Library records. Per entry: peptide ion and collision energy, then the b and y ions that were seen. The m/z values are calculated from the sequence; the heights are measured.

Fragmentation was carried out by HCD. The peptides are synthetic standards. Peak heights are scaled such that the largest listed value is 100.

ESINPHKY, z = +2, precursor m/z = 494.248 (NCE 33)
182.081 35 y1+
217.082 23 b2+
310.176 62 y2+
330.166 6 b3+
386.211 11 y6++
403.711 10 b7++
429.727 13 y7++
447.235 66 y3+
544.288 100 y4+
658.331 35 y5+
771.415 19 y6+
806.416 12 b7+
858.447 9 y7+

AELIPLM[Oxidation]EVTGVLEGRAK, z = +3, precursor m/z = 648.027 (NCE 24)
201.087 13 b2+
314.171 28 b3+
427.255 7 b4+
758.414 100 y14++
814.956 13 y15++
871.498 12 y16++

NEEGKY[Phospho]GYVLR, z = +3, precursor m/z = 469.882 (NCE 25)
175.119 9 y1+
194.139 5 y3++
244.093 20 b2+
275.671 2 y4++
288.203 27 y2+
373.135 5 b3+
387.271 34 y3+
489.744 9 y7++
518.255 100 y8++
550.335 10 y4+
582.776 46 y9++
607.356 9 y5+
647.297 13 y10++
801.281 1 b6+
850.386 17 y6+

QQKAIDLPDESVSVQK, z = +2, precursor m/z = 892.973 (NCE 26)
257.124 12 b2+
275.171 17 y2+
456.257 17 b4+
461.272 21 y4+
569.341 12 b5+
647.372 12 y6+
684.367 17 b6+
764.914 38 y14++
776.415 12 y7+
797.452 21 b7+
819.920 8 b15++
988.495 100 y9+
1101.579 58 y10+
1216.606 62 y11+
1329.690 29 y12+
1400.727 29 y13+
1528.822 8 y14+

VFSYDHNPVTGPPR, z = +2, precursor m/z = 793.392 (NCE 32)
175.119 4 y1+
247.144 14 b2+
272.172 2 y2+
334.176 9 b3+
369.224 7 y3+
426.246 17 y4+
487.762 7 y9++
527.294 12 y5+
612.266 2 b5+
626.362 3 y6+
626.807 4 y11++
670.323 13 y12++
723.415 100 y7+
743.857 7 y13++
749.325 8 b6+
837.458 22 y8+
863.368 12 b7+
974.517 14 y9+
1089.544 9 y10+
1217.559 1 b11+
1252.607 3 y11+
1339.639 7 y12+

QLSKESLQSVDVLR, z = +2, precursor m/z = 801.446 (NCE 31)
175.119 25 y1+
242.150 26 b2+
288.203 14 y2+
329.182 12 b3+
387.271 40 y3+
457.277 2 b4+
502.298 18 y4+
586.320 9 b5+
601.367 12 y5+
637.359 31 y11++
673.352 8 b6+
680.875 60 y12++
688.399 50 y6+
737.417 17 y13++
786.436 5 b7+
816.457 51 y7+
914.494 3 b8+
929.541 32 y8+
1016.573 100 y9+
1145.616 86 y10+
1215.622 5 b11+
1273.711 22 y11+
1360.743 55 y12+

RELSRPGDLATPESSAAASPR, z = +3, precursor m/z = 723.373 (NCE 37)
175.119 14 y1+
272.172 11 y2+
286.151 3 b2+
321.688 11 b5++
359.204 5 y3+
430.241 3 y4+
456.238 100 b8++
486.741 11 y10++
501.278 11 y5+
548.299 5 b10++
572.315 5 y6+
598.823 14 b11++
659.347 14 y7+
711.870 14 b13++
746.379 32 y8+
755.386 8 b14++
798.902 3 b15++
834.421 8 b16++
869.940 16 b17++
875.422 11 y9+
905.458 8 b18++
911.469 8 b8+
941.984 5 y19++
948.974 11 b19++
972.474 49 y10+
1006.506 11 y20++
1073.522 8 y11+
1144.559 8 y12+
1257.643 27 y13+
1526.745 8 y16+

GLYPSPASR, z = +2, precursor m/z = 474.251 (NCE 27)
171.113 5 b2+
215.624 3 y4++
259.140 1 y5++
307.666 31 y6++
334.176 4 b3+
389.198 18 y7++
430.241 14 y4+
517.273 10 y5+
614.326 100 y6+
777.389 9 y7+